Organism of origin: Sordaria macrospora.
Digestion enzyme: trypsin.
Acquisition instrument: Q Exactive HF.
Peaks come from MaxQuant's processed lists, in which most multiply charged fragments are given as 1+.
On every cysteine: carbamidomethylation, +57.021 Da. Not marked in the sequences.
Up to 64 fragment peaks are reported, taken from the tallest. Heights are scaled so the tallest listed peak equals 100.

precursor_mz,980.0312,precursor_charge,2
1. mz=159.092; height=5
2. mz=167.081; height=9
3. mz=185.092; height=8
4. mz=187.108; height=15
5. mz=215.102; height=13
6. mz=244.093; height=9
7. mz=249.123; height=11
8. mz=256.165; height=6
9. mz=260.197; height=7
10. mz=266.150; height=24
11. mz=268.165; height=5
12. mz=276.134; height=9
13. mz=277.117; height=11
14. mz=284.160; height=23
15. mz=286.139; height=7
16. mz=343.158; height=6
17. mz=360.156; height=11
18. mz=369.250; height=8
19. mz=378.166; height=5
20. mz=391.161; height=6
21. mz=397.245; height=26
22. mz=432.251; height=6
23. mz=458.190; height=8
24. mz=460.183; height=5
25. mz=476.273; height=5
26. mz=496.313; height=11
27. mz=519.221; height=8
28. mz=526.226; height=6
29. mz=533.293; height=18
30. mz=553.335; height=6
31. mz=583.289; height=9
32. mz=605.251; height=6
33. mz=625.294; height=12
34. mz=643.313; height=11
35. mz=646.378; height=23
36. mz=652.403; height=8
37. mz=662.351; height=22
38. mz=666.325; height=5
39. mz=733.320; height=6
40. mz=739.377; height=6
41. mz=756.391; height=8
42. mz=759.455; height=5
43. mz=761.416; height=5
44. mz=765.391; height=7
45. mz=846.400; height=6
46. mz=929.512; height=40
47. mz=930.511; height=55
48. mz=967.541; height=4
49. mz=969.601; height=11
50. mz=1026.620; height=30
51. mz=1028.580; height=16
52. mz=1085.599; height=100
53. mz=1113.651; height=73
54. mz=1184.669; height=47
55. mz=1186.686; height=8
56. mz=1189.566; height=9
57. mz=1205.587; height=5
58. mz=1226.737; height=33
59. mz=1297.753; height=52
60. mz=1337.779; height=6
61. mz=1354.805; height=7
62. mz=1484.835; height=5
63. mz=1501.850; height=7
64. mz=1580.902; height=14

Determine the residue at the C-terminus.
Lysine (K).

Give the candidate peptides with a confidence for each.
DVAGDFQISGPLIITGDLK (confidence 90%)

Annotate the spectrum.
y2 (260.197) | y4 (432.251) | y5 (533.293) | y6 (646.378) | y7 (759.455) | y9 (969.601) | y10 (1026.620) | y11 (1113.651) | y12 (1226.737) | y13 (1354.805) | y14 (1501.850) | b2 (215.102) | b3 (286.139) | b4 (343.158) | b5 (458.190) | b6 (605.251) | b7 (733.320) | b8 (846.400) | y13-NH3 (1337.779) | y14-NH3 (1484.835) | a2 (187.108) | int AGD (244.093) | int GPL (268.165) | int DFQ (391.161)

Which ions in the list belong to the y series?
y2, y4, y5, y6, y7, y9, y10, y11, y12, y13 and y14.

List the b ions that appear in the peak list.
b2, b3, b4, b5, b6, b7 and b8.

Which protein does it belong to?
Uncharacterized protein (SMACR_05542, A0A8S9A1P9), residues 58 to 76.